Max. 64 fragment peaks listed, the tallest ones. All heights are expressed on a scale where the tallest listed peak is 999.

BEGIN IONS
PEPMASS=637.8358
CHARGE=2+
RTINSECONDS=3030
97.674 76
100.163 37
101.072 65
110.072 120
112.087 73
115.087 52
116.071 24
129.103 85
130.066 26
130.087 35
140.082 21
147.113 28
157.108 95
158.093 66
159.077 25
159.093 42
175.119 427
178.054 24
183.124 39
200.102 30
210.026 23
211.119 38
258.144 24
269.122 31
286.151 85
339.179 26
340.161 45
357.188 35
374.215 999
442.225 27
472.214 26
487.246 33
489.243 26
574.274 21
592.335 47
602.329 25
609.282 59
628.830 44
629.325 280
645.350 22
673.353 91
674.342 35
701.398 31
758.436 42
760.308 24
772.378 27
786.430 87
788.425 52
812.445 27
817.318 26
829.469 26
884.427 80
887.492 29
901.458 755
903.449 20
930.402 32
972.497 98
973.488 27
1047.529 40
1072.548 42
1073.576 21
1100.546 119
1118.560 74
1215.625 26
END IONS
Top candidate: RAC[Carbamidomethyl]VSVLDAQR
Confidence: confident, 99%
Competing matches: none
Theoretical neutral mass: 1273.6561 Da
Error: +0.7 ppm
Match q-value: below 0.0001
Taxon: Leishmania tarentolae
Precursor neutral mass: 1273.657 Da
Order not fixed by the main ion series: none
Assignments: imm Q = 101.072; imm R-NH3 = 112.087; y1-H2O = 157.108; y1-NH3 = 158.093; y1 = 175.119; int. AQ = 200.102; b2-NH3 = 211.119; y2-NH3 = 286.151; y3-NH3 = 357.188; y3 = 374.215; b8-H2O++ = 442.225; y4-NH3 = 472.214; b4 = 487.246; y4 = 489.243; b5 = 574.274; y5 = 602.329; parent-H2O++ = 628.830; parent-NH3++ = 629.325; a6 = 645.350; b6 = 673.353; y6 = 701.398; a7 = 758.436; b7 = 786.430; y7 = 788.425; b8-NH3 = 884.427; y8 = 887.492; b8 = 901.458; b9 = 972.497; y9 = 1047.529; b10 = 1100.546; y10 = 1118.560

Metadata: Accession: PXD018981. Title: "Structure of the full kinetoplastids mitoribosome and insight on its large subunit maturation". Organisms in this study: Leishmania tarentolae and Trypanosoma cruzi cruzi. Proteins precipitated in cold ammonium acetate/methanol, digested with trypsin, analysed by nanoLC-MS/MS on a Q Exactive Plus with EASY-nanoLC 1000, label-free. Digest: trypsin. Fragmented using HCD.